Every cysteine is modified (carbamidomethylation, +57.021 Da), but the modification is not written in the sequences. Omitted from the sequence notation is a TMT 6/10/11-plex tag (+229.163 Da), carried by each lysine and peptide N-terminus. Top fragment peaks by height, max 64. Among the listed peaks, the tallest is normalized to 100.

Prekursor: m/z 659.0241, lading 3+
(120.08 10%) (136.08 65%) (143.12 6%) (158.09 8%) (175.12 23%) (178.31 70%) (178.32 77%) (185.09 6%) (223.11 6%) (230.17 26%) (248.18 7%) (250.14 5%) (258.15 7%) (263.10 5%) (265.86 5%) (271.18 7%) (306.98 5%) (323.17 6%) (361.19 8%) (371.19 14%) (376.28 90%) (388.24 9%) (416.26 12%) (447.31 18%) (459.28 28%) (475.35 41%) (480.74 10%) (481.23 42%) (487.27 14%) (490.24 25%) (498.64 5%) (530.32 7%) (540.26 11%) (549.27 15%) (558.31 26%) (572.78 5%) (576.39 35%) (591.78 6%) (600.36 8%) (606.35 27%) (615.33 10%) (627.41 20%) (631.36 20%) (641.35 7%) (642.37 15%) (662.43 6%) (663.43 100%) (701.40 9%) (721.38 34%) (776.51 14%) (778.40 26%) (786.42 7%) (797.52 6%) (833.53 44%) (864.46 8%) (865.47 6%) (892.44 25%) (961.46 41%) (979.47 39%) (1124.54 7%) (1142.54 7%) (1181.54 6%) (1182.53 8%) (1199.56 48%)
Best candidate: SAAFDGNSYGISTVK
Conf.: near certain, 99%
Competing matches: none
Modified residues: only the fixed ones; Chemical formula: C82[13C]8H141N19[15N]2O28; Calculated mass: 1974.0464 Da; Mass error: +2.1 ppm; Neutral mass: 1974.050 Da; Stretches of unproven order: S1-A2
Fragment annotation: 120.08 Imm-F, 136.08 Imm-Y, 230.17 tag ion, 258.15 int GIS, 263.10 int FD, 376.28 y1, 388.24 b2, 459.28 b3, 475.35 y2, 576.39 y3, 606.35 b4, 663.43 y4, 721.38 b5, 776.51 y5, 778.40 b6, 833.53 y6, 892.44 b7, 961.46 b8-H2O, 979.47 b8, 1142.54 b9, 1181.54 b10-H2O, 1182.53 b10-NH3, 1199.56 b10

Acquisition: Organism of origin: Arabidopsis thaliana. The sample: strain: Col-4; material: seedlings; genotype: wild type; medium: half-strength Murashige and Skoog, 1% sucrose, agar; fraction: 5. Proteins were subjected to digestion with trypsin. Fragment spectra were generated by HCD and measured on Orbitrap Fusion Lumos.